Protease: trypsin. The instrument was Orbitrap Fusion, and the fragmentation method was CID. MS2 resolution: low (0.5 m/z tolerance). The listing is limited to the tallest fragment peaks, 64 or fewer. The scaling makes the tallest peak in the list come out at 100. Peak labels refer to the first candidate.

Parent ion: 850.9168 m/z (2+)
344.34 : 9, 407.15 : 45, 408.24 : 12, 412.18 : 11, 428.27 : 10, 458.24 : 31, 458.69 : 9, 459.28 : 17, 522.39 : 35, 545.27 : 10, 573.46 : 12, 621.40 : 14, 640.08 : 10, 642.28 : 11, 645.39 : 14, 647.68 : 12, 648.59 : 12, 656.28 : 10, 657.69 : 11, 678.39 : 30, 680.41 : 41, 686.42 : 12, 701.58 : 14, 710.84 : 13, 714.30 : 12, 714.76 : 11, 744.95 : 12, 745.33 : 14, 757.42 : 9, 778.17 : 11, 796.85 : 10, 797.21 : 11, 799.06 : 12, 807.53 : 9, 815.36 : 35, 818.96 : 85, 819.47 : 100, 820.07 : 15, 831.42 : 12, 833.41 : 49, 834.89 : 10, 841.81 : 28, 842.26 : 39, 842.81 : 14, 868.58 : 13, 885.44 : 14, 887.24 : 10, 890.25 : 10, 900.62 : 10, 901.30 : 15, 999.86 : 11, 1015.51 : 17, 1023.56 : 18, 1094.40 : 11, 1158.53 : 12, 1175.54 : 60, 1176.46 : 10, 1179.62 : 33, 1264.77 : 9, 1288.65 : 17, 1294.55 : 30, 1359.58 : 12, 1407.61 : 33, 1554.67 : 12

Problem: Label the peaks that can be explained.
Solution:
407.15 → y3
522.39 → y4
621.40 → y5
678.39 → y6
815.36 → y7
1015.51 → y9
1175.54 → y10
1288.65 → y11
1359.58 → y12
680.41 → y12^2
744.95 → y13^2
686.42 → b6
757.42 → b7
1023.56 → b9
1179.62 → b11
1294.55 → b12
1407.61 → b13
1554.67 → b14
1158.53 → y10-17
842.26 → precursor-18^2
1176.46 → y10 isotope

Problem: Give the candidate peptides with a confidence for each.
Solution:
* LVEALC[Carbamidomethyl]AEHGVDLM[Oxidation]K (secure)

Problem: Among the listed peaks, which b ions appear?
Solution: b6, b7, b9, b11, b12, b13 and b14.

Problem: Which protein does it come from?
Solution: 40S ribosomal protein S12 (AB1Y20_003893, A0AB34J5X5), residues 75 to 89.